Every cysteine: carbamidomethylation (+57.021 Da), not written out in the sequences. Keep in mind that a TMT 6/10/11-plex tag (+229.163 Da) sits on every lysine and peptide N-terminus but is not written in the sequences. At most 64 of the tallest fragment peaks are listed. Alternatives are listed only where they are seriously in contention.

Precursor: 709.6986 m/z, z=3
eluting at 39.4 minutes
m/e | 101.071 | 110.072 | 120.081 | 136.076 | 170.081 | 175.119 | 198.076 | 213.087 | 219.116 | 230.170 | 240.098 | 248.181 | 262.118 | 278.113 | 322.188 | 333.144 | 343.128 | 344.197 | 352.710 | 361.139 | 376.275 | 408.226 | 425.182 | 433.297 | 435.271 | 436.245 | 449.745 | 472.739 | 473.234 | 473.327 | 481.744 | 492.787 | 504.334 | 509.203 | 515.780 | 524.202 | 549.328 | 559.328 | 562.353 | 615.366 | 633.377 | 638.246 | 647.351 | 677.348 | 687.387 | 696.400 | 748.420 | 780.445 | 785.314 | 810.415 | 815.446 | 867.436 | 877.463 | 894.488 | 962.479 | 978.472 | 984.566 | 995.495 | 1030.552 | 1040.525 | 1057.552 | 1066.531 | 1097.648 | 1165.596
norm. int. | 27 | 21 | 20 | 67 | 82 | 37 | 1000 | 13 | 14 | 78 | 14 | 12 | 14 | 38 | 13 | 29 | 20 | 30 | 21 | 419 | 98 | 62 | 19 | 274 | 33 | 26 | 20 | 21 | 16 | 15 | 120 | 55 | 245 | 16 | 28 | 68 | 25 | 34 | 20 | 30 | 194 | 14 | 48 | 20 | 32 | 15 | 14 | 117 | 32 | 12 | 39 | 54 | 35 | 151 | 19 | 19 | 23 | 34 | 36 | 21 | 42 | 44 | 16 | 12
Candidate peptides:
- VTEQQM[+15.9949]VAQGYPDIFR, probability 90%
Mass error: +3.3 ppm
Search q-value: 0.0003
From protein: Flavodoxin family protein (E8L03_11345, A0ABX6NFV2)
Location: 137-152
Organism: Oceanidesulfovibrio marinus
Precursor neutral mass: 2126.074 Da
Specificity: one end was not made by the enzyme
Order not fixed by the main ion series: V1-E3, P12-D13
Labelled peaks: 101.071 imm(Q); 120.081 imm(F); 136.076 imm(Y); 175.119 y(1); 230.170 cleaved tag; 322.188 y(2); 435.271 y(3); 559.328 b(3); 647.351 y(5); 687.387 b(4); 810.415 y(6); 815.446 b(5); 867.436 y(7); 962.479 b(6); 978.472 y(8)-NH3; 995.495 y(8); 1066.531 y(9); 1165.596 y(10)

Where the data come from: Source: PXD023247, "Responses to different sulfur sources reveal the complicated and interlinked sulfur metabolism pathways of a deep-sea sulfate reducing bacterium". The origin of the sample is Oceanidesulfovibrio marinus. The sample: run type: fraction series; strain: CS1; material: cells. Digested with trypsin. Instrument used: Q Exactive Plus. Fragmentation used: HCD.